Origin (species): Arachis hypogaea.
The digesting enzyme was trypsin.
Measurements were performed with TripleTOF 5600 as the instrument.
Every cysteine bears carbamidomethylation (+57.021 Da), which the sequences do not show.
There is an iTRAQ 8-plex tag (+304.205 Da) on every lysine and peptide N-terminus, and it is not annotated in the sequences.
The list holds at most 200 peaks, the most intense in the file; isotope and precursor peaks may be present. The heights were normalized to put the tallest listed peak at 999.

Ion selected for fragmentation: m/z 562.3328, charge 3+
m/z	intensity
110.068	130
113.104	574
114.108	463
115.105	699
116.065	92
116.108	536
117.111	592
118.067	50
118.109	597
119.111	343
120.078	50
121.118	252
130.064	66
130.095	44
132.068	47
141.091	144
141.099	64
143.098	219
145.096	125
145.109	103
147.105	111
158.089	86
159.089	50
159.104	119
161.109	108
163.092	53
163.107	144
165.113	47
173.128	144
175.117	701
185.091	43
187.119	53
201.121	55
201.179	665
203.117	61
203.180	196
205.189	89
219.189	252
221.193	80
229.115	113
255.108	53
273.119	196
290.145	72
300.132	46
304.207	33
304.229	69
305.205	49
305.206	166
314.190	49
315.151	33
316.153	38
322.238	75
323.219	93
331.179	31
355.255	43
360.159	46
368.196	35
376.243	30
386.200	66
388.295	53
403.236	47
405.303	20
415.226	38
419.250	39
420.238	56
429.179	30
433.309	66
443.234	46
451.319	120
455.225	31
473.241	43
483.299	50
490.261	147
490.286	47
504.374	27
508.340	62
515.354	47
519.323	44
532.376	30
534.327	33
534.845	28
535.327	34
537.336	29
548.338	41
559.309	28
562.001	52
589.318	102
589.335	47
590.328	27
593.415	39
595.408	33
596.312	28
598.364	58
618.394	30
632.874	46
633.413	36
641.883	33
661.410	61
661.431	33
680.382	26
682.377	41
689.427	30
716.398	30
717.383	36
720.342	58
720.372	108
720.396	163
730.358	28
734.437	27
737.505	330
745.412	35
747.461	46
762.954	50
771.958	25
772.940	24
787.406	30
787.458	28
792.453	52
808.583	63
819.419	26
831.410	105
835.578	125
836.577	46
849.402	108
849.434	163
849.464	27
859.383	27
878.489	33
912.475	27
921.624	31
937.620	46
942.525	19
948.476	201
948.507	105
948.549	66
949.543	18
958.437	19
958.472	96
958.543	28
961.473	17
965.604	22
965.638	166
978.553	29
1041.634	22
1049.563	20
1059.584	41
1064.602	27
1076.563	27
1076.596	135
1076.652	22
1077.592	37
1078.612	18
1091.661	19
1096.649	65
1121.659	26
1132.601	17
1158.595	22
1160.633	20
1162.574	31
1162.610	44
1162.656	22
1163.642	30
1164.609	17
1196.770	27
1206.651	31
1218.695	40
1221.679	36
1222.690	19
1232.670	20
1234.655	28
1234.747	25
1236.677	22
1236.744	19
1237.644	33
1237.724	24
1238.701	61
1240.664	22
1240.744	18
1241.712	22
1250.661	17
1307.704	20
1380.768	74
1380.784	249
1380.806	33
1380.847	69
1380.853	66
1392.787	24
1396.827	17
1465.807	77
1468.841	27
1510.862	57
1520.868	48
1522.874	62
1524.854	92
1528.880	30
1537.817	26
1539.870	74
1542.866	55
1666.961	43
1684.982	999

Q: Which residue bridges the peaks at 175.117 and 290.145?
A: The interval measures 115.028 and matches aspartate (D), residue mass 115.027.

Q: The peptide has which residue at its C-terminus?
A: Arginine, R.

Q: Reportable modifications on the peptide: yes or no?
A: No, none.

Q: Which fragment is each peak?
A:
- y1 +R, 175.117
- y2 +D, 290.145
- y3 +I, 403.236
- y4 +S, 490.261
- y5 +V, 589.335
- y6 +M, 720.372
- y7 +E, 849.402
- y8 +V, 948.476
- b1 +K, 737.505
- b3 +VE, 965.638
- b4 +M, 1096.649
- b5 2+ +V, 598.364
- b6 2+ +S, 641.883
- b8 +ID, 1510.862
- y1-NH3, 158.089
- y2-NH3, 273.119
- y3-NH3, 386.200
- y4-NH3, 473.241
- y7-H2O, 831.410
- b6-H2O 2+, 632.874
- b7-H2O 2+, 689.427
- a2, 808.583
- a3, 937.620
- parent, 1684.982
- VEM internal, 360.159
- reporter ion, 113.104
- reporter ion, 114.108
- reporter ion, 115.105
- reporter ion, 116.108
- reporter ion, 117.111
- reporter ion, 118.109
- reporter ion, 119.111
- reporter ion, 121.118

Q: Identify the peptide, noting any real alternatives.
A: KVEMVSIDR, 99%

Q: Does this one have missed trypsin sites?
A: Missed sites: 1, after K1.